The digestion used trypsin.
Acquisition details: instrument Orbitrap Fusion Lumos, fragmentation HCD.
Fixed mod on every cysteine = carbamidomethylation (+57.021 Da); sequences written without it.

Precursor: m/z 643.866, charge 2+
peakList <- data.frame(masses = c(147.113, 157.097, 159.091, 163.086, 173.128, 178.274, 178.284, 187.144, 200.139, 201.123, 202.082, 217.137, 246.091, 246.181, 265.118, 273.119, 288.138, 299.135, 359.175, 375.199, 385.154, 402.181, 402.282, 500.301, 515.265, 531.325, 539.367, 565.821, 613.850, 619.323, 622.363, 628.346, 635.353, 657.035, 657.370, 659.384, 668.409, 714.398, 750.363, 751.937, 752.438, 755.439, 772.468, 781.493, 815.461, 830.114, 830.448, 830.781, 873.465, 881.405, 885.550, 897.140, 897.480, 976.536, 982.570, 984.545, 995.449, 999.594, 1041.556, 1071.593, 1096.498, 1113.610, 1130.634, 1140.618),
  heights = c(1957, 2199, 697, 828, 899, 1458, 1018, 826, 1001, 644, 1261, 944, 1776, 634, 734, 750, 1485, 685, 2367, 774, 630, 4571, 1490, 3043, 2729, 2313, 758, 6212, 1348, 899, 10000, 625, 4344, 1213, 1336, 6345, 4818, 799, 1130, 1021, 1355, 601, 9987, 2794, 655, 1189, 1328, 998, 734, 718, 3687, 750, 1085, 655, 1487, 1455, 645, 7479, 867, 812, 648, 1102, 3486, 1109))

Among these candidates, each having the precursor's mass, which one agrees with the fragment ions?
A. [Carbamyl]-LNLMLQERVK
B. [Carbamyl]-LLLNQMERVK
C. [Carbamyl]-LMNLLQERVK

C
Totals of matched b and y ions: 13 for A, 9 for B and 18 for C.

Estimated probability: 0.85
Peak assignments: y1 (147.113) | b1 (157.097) | internal-MN (246.091) | y2 (246.181) | b2 (288.138) | internal-MNL (359.175) | b3-NH3 (385.154) | b3 (402.181) | y3 (402.282) | y8++ (500.301) | b4 (515.265) | y4 (531.325) | y9++ (565.821) | b5 (628.346) | precursor-NH3++ (635.353) | y5 (659.384) | y6-NH3 (755.439) | y6 (772.468) | y7 (885.550) | y8-NH3 (982.570) | y8 (999.594) | b8 (1041.556) | y9-NH3 (1113.610) | y9 (1130.634) | b9 (1140.618)